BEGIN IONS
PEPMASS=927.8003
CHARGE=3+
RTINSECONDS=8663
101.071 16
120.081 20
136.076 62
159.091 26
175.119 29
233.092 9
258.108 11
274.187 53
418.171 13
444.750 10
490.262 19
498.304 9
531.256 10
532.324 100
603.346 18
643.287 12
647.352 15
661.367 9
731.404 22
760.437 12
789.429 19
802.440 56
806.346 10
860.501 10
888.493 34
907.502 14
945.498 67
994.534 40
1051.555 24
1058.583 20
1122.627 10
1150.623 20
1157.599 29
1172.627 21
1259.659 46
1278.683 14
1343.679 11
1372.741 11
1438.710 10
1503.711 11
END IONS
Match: RELVYQVYVQC[Carbamidomethyl]WYSFLDPFLR 99%
Theoretical neutral mass: 2780.3785 Da | Explained intensity: 58% | Organism: Aedes aegypti | Residues whose order the peaks leave open: R1-V4, P18-L20
Fragment annotation: 101.071 [Imm-Q], 120.081 [Imm-F], 136.076 [Imm-Y], 159.091 [Imm-W], 175.119 [y(1)], 444.750 [b(7)++], 498.304 [b(4)], 532.324 [y(4)], 647.352 [y(5)], 661.367 [b(5)], 760.437 [y(6)], 789.429 [b(6)], 860.501 [a(7)], 888.493 [b(7)], 907.502 [y(7)], 994.534 [y(8)], 1051.555 [b(8)], 1122.627 [a(9)], 1150.623 [b(9)], 1157.599 [y(9)], 1278.683 [b(10)], 1343.679 [y(10)], 1438.710 [b(11)], 1503.711 [y(11)]

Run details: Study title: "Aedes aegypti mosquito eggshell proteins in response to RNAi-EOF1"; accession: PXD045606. The biological source of the sample is Aedes aegypti aegypti. Sample conditions: material: eggshell from mature ovarian follicles; extract: 6 M guanidine hydrochloride extraction, gel band; time: 4 days after blood meal. Proteolytic enzyme: trypsin. MS/MS acquired on Q Exactive Plus.